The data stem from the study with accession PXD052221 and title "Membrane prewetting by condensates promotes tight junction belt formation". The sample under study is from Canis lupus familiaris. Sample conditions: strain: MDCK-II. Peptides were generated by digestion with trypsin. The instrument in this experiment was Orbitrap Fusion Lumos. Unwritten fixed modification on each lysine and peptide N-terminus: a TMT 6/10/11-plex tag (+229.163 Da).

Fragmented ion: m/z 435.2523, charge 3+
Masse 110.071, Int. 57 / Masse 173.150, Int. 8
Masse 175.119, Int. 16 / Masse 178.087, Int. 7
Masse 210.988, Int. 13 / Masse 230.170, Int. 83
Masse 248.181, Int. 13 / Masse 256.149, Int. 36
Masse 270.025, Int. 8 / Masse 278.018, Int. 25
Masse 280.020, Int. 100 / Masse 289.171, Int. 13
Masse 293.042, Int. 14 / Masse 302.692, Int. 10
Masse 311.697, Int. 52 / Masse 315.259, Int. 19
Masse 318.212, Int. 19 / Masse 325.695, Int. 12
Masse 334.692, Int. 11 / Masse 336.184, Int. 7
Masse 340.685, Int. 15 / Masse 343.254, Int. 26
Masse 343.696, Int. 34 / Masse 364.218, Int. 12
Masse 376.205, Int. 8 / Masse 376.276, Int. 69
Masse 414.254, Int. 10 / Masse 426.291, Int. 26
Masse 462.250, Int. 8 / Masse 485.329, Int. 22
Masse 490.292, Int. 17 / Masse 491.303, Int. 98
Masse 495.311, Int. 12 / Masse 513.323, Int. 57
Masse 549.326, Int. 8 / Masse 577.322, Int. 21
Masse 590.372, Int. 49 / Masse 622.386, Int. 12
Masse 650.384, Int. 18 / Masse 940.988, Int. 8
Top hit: LM[Oxidation]SHVDK, 0.99
PTMs: oxidation on M2; Molecular formula: C51[13C]8H100N12[15N]2O16S; Calculated monoisotopic mass: 1302.7372 Da; Error: -1.6 ppm; Backbone bonds with an ion: 6 of 6; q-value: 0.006; Order not shown by the fragments: none
Peak assignments: 110.071 (imm(H)); 230.170 (tag ion); 315.259 (a1); 343.254 (b1); 364.218 (y4 2+); 376.276 (y1); 426.291 (b2-CH4SO); 490.292 (b2); 491.303 (y2); 513.323 (b3-CH4SO); 549.326 (a3); 577.322 (b3); 590.372 (y3); 650.384 (b4-CH4SO)